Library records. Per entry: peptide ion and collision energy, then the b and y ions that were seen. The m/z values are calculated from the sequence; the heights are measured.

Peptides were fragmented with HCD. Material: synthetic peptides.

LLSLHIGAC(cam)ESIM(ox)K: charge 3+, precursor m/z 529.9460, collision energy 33
147.113 (23) = y1;
227.175 (100) = b2;
294.148 (15) = y2;
314.207 (3) = b3;
407.232 (6) = y3;
494.264 (4) = y4;
564.350 (4) = b5

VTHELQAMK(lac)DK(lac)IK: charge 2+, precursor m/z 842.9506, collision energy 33
147.113 (42) = y1;
201.123 (12) = b2;
260.197 (21) = y2;
338.182 (68) = b3;
460.313 (43) = y3;
467.225 (81) = b4;
575.340 (36) = y4;
580.309 (29) = b5;
708.367 (31) = b6;
742.893 (98) = y11^2;
775.456 (29) = y5;
779.405 (25) = b7;
793.416 (22) = y12^2;
906.496 (56) = y6;
910.445 (22) = b8;
977.534 (68) = y7;
1105.592 (66) = y8;
1110.561 (10) = b9;
1218.676 (100) = y9;
1225.588 (26) = b10;
1347.719 (69) = y10;
1425.704 (12) = b11;
1484.778 (13) = y11

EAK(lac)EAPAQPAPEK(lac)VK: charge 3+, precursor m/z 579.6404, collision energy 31
147.113 (22) = y1;
201.105 (17) = b3^2;
246.181 (2) = y2;
301.145 (7) = b5^2;
336.700 (16) = y5^2;
349.671 (19) = b6^2;
385.190 (13) = b7^2;
401.203 (38) = b3;
420.745 (23) = y7^2;
446.297 (15) = y3;
449.219 (5) = b8^2;
520.293 (1) = y9^2;
530.246 (10) = b4;
575.340 (4) = y4;
601.283 (52) = b5;
604.338 (2) = y11^2;
672.393 (90) = y5;
698.336 (13) = b6;
743.430 (15) = y6;
769.373 (15) = b7;
840.483 (100) = y7;
897.431 (16) = b8;
1039.578 (1) = y9;
1065.521 (1) = b10

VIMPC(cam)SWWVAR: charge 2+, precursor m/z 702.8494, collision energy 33
175.119 (12) = y1;
213.160 (44) = b2;
246.156 (6) = y2;
345.224 (3) = y3;
531.253 (37) = y8^2;
531.304 (8) = y4;
596.773 (6) = y9^2;
717.383 (9) = y5;
804.415 (25) = y6;
964.446 (24) = y7;
1061.499 (100) = y8;
1192.539 (26) = y9

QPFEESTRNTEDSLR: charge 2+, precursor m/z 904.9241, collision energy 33
175.119 (84) = y1;
226.119 (20) = b2;
288.203 (25) = y2;
375.235 (72) = y3;
490.262 (100) = y4;
717.810 (5) = b12^2;
718.304 (5) = b6;
834.395 (22) = y7

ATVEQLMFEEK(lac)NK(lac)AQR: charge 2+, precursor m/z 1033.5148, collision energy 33
173.092 (17) = b2;
175.119 (100) = y1;
374.215 (30) = y3;
401.203 (13) = b4;
688.374 (31) = y5;
888.490 (32) = y6;
1017.532 (51) = y7;
1146.575 (53) = y8;
1293.643 (83) = y9;
1424.684 (64) = y10;
1537.768 (37) = y11

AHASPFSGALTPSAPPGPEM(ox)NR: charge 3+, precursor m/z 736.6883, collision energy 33
175.119 (27) = y1;
209.103 (11) = b2;
378.177 (12) = b8^2;
408.687 (21) = y7^2;
413.696 (9) = b9^2;
457.213 (100) = y8^2;
470.238 (37) = b10^2;
816.367 (29) = y7;
826.384 (40) = b9;
913.420 (47) = y8;
939.468 (22) = b10;
1040.516 (32) = b11;
1168.542 (24) = y11

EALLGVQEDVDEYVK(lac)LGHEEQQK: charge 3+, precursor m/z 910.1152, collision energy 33
147.113 (19) = y1;
201.087 (100) = b2;
275.171 (12) = y2;
314.171 (60) = b3;
399.691 (6) = y6^2;
403.230 (7) = y3;
427.255 (9) = b4;
484.277 (10) = b5;
532.273 (10) = y4;
661.315 (16) = y5;
798.374 (14) = y6;
837.902 (9) = y13^2;
855.396 (78) = y7;
887.436 (8) = y14^2;
968.480 (43) = y8;
1009.471 (17) = y16^2;
1073.500 (8) = y17^2;
1151.545 (29) = y19^2;
1168.596 (60) = y9;
1267.664 (33) = y10;
1430.727 (12) = y11;
1559.770 (15) = y12;
1560.743 (8) = b14;
1674.797 (19) = y13

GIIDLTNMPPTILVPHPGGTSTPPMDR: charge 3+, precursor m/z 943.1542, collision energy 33
171.113 (33) = b2;
175.119 (44) = y1;
284.197 (9) = b3;
399.224 (15) = b4;
558.261 (8) = y11^2;
613.356 (6) = b6;
615.292 (9) = y5;
675.317 (4) = y13^2;
858.439 (7) = b8;
936.985 (7) = y18^2;
985.512 (74) = y19^2;
1051.032 (4) = y20^2;
1115.515 (33) = y11;
1158.577 (8) = y22^2;
1349.627 (100) = y13;
1448.695 (10) = y14;
1561.779 (7) = y15

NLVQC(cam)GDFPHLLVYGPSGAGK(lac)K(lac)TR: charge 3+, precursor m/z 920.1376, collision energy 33
175.119 (24) = y1;
228.134 (88) = b2;
276.167 (3) = y2;
327.203 (55) = b3;
455.261 (3) = b4;
476.283 (7) = y3;
523.285 (19) = y9^2;
551.796 (9) = y10^2;
633.328 (3) = y11^2;
676.399 (2) = y4;
733.420 (20) = y5;
804.457 (21) = y6;
861.479 (25) = y7;
864.476 (5) = y15^2;
913.002 (19) = y16^2;
948.511 (21) = y8;
986.536 (11) = y17^2;
1045.564 (56) = y9;
1072.560 (9) = y19^2;
1102.585 (95) = y10;
1265.648 (100) = y11;
1364.717 (50) = y12;
1477.801 (45) = y13;
1493.757 (2) = b13;
1590.885 (17) = y14;
1713.842 (3) = b15;
1727.944 (7) = y15;
1824.997 (10) = y16

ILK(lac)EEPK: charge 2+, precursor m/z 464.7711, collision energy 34
147.113 (12) = y1;
227.175 (10) = b2;
244.166 (80) = y2;
351.687 (3) = y5^2;
373.208 (10) = y3;
408.229 (10) = y6^2;
427.292 (7) = b3;
502.251 (23) = y4;
556.334 (2) = b4;
702.367 (100) = y5;
815.451 (78) = y6

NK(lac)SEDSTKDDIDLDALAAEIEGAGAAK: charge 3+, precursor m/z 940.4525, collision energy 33
147.113 (13) = y1;
218.150 (14) = y2;
289.187 (6) = y3;
315.166 (90) = b2;
346.208 (30) = y4;
402.198 (13) = b3;
417.246 (13) = y5;
474.267 (50) = y6;
531.241 (7) = b4;
596.752 (12) = b10^2;
603.310 (36) = y7;
646.268 (6) = b5;
653.294 (4) = b11^2;
710.807 (27) = b12^2;
716.394 (36) = y8;
767.349 (7) = b13^2;
824.863 (30) = b14^2;
834.348 (5) = b7;
845.436 (43) = y9;
860.381 (19) = b15^2;
916.473 (79) = y10;
916.923 (4) = b16^2;
987.511 (100) = y11;
1077.469 (4) = b9;
1100.595 (26) = y12;
1171.632 (11) = y13;
1192.496 (12) = b10;
1237.574 (17) = b23^2;
1253.096 (4) = y25^2;
1286.659 (14) = y14;
1305.580 (13) = b11;
1420.607 (15) = b12;
1533.692 (4) = b13;
1648.718 (3) = b14;
1719.755 (5) = b15

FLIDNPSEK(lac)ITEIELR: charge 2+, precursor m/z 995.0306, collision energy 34
175.119 (26) = y1;
261.160 (52) = b2;
288.203 (25) = y2;
374.244 (4) = b3;
417.246 (16) = y3;
489.271 (10) = b4;
530.330 (18) = y4;
603.314 (7) = b5;
659.372 (11) = y5;
693.877 (14) = y11^2;
760.420 (44) = y6;
873.504 (31) = y7;
1073.620 (33) = y8;
1202.663 (21) = y9;
1289.695 (29) = y10;
1386.747 (100) = y11;
1500.790 (22) = y12;
1615.817 (26) = y13;
1728.901 (6) = y14

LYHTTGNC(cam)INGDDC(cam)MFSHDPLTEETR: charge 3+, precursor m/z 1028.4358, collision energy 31
175.119 (37) = y1;
276.167 (60) = y2;
405.209 (6) = y3;
414.214 (100) = b3;
515.261 (22) = b4;
534.252 (18) = y4;
549.265 (14) = y9^2;
592.781 (23) = y10^2;
616.309 (19) = b5;
635.299 (7) = y5;
666.315 (10) = y11^2;
673.330 (17) = b6;
731.835 (4) = y12^2;
748.384 (2) = y6;
787.373 (9) = b7;
811.322 (9) = b14^2;
811.851 (10) = y13^2;
845.436 (98) = y7;
869.364 (23) = y14^2;
947.404 (20) = b8;
955.388 (21) = y16^2;
960.463 (33) = y8;
1012.410 (29) = y17^2;
1060.488 (12) = b9;
1068.952 (3) = y18^2;
1097.522 (18) = y9;
1119.936 (10) = b19^2;
1174.531 (1) = b10;
1184.554 (23) = y10;
1225.004 (10) = b21^2;
1234.499 (39) = y21^2;
1285.023 (28) = y22^2;
1335.547 (41) = y23^2;
1346.579 (14) = b12;
1404.076 (3) = y24^2;
1404.570 (6) = b24^2;
1461.606 (5) = b13;
1737.721 (1) = y14;
1752.677 (3) = b15